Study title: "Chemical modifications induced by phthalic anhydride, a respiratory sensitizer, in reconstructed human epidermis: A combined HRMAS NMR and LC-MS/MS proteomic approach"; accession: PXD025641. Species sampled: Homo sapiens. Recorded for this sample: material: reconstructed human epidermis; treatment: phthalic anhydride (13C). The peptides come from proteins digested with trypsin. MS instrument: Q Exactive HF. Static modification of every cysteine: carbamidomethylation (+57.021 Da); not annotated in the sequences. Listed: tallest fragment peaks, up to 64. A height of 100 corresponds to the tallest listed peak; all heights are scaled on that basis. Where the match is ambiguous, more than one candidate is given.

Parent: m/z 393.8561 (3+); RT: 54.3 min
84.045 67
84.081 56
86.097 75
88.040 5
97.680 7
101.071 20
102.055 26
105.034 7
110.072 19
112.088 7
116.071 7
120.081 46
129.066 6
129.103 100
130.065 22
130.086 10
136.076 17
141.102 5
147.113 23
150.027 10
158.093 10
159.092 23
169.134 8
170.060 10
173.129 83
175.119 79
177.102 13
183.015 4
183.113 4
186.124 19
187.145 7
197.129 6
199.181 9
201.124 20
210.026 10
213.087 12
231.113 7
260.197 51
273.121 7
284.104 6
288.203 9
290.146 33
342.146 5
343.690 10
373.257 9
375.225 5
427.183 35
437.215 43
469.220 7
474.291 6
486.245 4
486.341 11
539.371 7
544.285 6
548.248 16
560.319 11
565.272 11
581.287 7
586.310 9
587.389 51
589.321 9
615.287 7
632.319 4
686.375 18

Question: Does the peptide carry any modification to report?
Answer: No, there is none to report.

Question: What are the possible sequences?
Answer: GKWNEQFDR
Assignment confidence: 0.99

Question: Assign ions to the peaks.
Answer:
mz,ion
84.045,E-H2O immonium
84.081,K-NH3 immonium
88.040,D immonium
101.071,Q immonium
102.055,E immonium
112.088,R-NH3 immonium
120.081,F immonium
158.093,y1-NH3
159.092,W immonium
175.119,y1
186.124,b2
273.121,y2-NH3
290.146,y2
437.215,y3
469.220,b4-NH3
486.245,b4
548.248,y4-NH3
565.272,y4
615.287,b5

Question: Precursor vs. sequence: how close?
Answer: Calculated m/z: 393.8562; error: -0.3 ppm.